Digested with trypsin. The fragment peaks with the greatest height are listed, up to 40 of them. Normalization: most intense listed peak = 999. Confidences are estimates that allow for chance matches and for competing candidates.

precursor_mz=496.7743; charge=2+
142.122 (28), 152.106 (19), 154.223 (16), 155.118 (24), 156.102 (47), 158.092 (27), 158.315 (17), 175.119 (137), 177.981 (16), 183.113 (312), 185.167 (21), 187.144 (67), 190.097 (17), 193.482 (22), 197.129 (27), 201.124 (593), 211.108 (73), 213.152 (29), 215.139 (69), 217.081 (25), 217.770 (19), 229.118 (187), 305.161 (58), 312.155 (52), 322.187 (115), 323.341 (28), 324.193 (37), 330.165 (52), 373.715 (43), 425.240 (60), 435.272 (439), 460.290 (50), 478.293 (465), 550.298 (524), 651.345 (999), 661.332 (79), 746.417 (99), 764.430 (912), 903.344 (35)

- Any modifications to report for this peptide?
  The answer is no.

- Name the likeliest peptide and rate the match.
  * EVLTDLFR (prob. 99%)

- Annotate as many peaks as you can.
  158.092: y1-NH3
175.119: y1
187.144: internal LT-CO
197.129: internal LT-H2O
201.124: a2
211.108: b2-H2O
215.139: internal LT
217.081: internal TD
229.118: b2
305.161: y2-NH3
312.155: internal LTD-H2O
322.187: y2
324.193: b3-H2O
330.165: internal LTD
373.715: y6-H2O 2+
425.240: b4-H2O
435.272: y3
550.298: y4
651.345: y5
746.417: y6-H2O
764.430: y6

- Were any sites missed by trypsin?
  Count: 0.